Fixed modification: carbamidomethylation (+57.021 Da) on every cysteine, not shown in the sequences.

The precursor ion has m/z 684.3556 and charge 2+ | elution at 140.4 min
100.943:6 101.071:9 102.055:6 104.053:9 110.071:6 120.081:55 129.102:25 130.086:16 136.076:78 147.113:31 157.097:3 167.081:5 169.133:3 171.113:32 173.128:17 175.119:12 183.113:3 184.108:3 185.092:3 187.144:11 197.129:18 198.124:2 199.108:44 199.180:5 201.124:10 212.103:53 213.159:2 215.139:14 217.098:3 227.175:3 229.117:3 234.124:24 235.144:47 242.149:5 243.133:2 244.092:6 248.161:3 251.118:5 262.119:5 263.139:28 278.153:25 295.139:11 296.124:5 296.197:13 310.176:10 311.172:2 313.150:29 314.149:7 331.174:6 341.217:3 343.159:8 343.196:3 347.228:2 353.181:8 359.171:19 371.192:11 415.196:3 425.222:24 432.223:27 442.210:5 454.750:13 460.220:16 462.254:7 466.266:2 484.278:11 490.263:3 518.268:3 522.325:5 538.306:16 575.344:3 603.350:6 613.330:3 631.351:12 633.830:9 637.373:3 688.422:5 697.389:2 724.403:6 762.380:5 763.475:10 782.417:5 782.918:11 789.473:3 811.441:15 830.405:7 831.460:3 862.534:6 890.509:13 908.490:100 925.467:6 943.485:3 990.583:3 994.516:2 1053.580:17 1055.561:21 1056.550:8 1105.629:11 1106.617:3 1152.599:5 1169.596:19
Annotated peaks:
147.113,y1
278.153,y2
425.222,y3
538.306,y4
637.373,y5
724.403,y6
811.441,y7
908.490,y8
454.750,y8++
1055.561,y9
1169.596,y10
633.830,y11++
199.108,b2
313.150,b3
460.220,b4
830.405,b8
943.485,b9
129.102,y1-H2O
130.086,y1-NH3
295.139,b3-H2O
296.124,b3-NH3
442.210,b4-H2O
925.467,b9-H2O
171.113,a2
432.223,a4
157.097,internal PS-CO
167.081,internal PS-H2O
184.108,internal PN-CO
185.092,internal PS
212.103,internal PN
213.159,internal VL
234.124,internal NF-CO
262.119,internal NF
359.171,internal PNF
371.192,internal PSSV
484.278,internal PSSVL
104.053,M immonium
120.081,F immonium
Putative peptide: TPNFPSSVLFMK, probability 99%
Mods: none; Molecular formula: C64H98N14O17S; Explained intensity: 57%; Cleavages seen: 11 of 11; Protein match: Myoferlin (MYOF, Q9NZM1); Protein's organism: Homo sapiens; Neutral mass: 1366.697 Da

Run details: Derived from Homo sapiens. Digestion of the proteins employed trypsin. Data were collected with HCD fragmentation on Q Exactive Plus.